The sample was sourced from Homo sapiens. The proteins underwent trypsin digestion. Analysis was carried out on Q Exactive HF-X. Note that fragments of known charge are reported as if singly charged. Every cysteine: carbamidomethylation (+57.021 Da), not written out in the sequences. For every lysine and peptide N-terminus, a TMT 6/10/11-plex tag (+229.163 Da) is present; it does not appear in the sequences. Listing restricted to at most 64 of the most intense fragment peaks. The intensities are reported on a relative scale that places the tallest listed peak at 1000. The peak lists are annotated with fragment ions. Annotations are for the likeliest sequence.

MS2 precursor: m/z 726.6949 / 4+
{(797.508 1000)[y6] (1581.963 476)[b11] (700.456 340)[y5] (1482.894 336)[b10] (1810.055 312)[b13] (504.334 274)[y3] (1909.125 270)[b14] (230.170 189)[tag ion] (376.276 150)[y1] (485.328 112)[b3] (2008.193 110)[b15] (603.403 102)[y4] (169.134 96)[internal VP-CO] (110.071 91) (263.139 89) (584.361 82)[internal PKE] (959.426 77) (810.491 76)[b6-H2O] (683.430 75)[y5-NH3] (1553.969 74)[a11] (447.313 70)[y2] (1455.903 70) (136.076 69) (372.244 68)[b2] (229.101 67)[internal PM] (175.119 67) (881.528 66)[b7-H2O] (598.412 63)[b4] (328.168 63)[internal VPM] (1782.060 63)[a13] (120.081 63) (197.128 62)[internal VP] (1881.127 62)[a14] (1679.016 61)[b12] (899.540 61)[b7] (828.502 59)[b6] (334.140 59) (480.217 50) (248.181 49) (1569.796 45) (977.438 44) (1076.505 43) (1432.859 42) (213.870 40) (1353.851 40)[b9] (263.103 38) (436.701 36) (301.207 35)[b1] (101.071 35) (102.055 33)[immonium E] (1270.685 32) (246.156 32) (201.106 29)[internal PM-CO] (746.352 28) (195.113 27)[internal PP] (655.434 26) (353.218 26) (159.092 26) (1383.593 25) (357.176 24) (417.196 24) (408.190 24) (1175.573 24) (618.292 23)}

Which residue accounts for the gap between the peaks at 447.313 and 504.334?
Observed difference: 57.021. Matching residue: glycine (G). Residue mass: 57.021.

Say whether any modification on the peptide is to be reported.
Nope.

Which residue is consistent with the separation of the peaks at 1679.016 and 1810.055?
The gap is 131.039, which matches methionine (M), residue mass 131.040.

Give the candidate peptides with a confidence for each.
{"AAILETAPKEVPMVVVPPVGAK": "very strong, 99%"}